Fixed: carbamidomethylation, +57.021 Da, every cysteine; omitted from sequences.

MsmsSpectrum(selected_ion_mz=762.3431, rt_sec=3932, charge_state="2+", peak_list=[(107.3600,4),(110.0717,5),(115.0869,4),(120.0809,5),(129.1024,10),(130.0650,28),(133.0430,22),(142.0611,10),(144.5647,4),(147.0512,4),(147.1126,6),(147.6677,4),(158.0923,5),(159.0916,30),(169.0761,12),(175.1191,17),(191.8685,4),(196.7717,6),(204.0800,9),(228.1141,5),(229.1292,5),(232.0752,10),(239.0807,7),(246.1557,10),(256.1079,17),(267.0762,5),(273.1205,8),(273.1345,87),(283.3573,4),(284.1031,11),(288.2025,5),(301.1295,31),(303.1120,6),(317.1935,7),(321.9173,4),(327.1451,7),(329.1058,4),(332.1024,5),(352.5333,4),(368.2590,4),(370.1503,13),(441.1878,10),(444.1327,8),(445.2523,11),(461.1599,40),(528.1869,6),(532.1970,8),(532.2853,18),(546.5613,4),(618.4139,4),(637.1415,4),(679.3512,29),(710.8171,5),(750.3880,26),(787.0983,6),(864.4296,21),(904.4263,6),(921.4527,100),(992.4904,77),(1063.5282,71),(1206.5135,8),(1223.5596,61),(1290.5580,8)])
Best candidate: NWCAAGNAFSQAAR (confidence 99%)
Modified residues: only the fixed ones
Precursor mass error: -1.2 ppm
Share of listed intensity explained: 75%
Bond coverage: 12 of 13
Order not shown by the fragments: N1-W2
Annotation: 175.1191 = y1 +R, 246.1557 = y2 +A, 317.1935 = y3 +A, 445.2523 = y4 +Q, 532.2853 = y5 +S, 679.3512 = y6 +F, 750.3880 = y7 +A, 864.4296 = y8 +N, 921.4527 = y9 +G, 992.4904 = y10 +A, 1063.5282 = y11 +A, 1223.5596 = y12 +C, 301.1295 = b2 +NW, 461.1599 = b3 +C, 532.1970 = b4 +A, 158.0923 = y1-NH3, 229.1292 = y2-NH3, 904.4263 = y9-NH3, 284.1031 = b2-NH3, 444.1327 = b3-NH3, 273.1345 = a2, 204.0800 = int. CA-CO, 232.0752 = int. CA, 303.1120 = int. CAA, 120.0809 = immonium F, 133.0430 = immonium C(cam), 159.0916 = immonium W

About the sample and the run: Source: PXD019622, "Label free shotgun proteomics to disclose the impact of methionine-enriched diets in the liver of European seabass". Species sampled: Dicentrarchus labrax. Recorded for this sample: material: liver; time: 85 days of feeding. The sample was digested using trypsin. Spectrometer: Q Exactive.